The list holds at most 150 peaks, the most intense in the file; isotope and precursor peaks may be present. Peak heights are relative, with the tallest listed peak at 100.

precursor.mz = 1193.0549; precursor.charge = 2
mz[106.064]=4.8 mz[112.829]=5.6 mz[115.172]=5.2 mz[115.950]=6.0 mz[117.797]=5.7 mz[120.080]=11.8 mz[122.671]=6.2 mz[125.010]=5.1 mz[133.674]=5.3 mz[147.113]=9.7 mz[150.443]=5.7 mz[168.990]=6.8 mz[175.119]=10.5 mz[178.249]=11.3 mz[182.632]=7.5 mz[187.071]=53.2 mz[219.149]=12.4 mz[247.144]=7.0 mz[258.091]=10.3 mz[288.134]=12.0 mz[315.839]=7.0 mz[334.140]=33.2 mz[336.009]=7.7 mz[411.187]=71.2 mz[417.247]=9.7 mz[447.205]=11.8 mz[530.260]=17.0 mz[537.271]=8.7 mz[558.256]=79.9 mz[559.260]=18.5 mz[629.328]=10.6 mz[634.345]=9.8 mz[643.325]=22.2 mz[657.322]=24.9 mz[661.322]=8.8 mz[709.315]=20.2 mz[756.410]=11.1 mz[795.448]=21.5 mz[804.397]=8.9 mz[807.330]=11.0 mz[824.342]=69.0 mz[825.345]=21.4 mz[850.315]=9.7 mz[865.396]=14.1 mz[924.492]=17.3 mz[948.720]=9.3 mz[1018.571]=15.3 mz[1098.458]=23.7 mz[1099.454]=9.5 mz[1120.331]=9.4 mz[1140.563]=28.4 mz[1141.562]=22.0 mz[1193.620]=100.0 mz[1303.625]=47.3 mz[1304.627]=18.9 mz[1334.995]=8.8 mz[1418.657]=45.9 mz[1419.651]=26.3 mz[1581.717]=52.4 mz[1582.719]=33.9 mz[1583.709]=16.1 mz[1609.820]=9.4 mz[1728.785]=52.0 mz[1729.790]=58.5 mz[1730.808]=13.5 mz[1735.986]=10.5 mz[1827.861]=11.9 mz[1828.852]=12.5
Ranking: {"(pyro)-ELGEFVFYDYSEEHQIIER": "70%", "none of these": "30%"}
Observed mass: 2384.095 Da
Assignments:
175.119: y1
417.247: y3
795.448: y6
924.492: y7
1140.563: y9
1303.625: y10
1418.657: y11
1581.717: y12
1728.785: y13
1827.861: y14
411.187: b4
558.256: b5
657.322: b6
804.397: b7
530.260: a5
629.328: a6
187.071: int GE
219.149: int FV-CO
247.144: int FV
334.140: int GEF
120.080: Imm-F
559.260: b5 M+1
1141.562: y9 M+1
1304.627: y10 M+1
1419.651: y11 M+1
1582.719: y12 M+1
1583.709: y12 M+2
1729.790: y13 M+1
1730.808: y13 M+2
1828.852: y14 M+1

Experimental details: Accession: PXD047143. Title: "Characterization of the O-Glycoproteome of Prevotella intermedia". Sample source (organism): Prevotella intermedia ATCC 25611 = DSM 20706. Sample conditions: strain: ATCC 25611. Cleaved with trypsin. Spectrometer: Orbitrap Fusion Lumos.